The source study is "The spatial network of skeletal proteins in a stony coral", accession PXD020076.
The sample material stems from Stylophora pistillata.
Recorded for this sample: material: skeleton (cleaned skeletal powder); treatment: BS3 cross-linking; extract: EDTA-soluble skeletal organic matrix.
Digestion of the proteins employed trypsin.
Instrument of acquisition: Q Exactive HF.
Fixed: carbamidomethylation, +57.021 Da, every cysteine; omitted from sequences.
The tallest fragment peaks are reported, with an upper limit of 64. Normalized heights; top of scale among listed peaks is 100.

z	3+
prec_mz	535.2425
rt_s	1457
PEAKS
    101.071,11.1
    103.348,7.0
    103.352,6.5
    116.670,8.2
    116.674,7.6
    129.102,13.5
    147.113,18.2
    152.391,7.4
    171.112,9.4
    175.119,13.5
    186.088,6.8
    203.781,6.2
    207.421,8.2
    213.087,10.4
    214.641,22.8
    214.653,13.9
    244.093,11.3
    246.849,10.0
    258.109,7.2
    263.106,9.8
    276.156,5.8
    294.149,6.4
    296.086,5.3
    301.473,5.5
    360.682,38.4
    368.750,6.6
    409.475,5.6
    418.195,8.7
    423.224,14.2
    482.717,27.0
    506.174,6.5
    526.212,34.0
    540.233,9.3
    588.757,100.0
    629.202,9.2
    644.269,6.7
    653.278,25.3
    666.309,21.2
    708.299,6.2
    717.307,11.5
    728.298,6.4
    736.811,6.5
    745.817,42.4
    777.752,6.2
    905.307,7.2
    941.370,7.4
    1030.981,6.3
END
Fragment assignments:
588.76  y_10++
745.82  y_13++
360.68  y_6++
482.72  y_8++
653.28  y_11++
175.12  y_1
717.31  y_12++
101.07  immonium Q
213.09  int. PD
171.11  b_2
540.23  y_9++
418.20  y_7++
258.11  int. QE
186.09  int. GQ
644.27  y_11-H2O++
736.81  y_13-H2O++
708.30  y_12-H2O++
Possible peptides: {"LGQEPDEDGRTCAR": 0.99}
Formula: C62H102N22O26S
Precursor mass error: +0.0 ppm
Bond coverage: 9 of 13
Protein match: C3/C5 convertase (C3, A0A2B4SDG2)
Residues: 1511-1524
Measured neutral mass: 1602.706 Da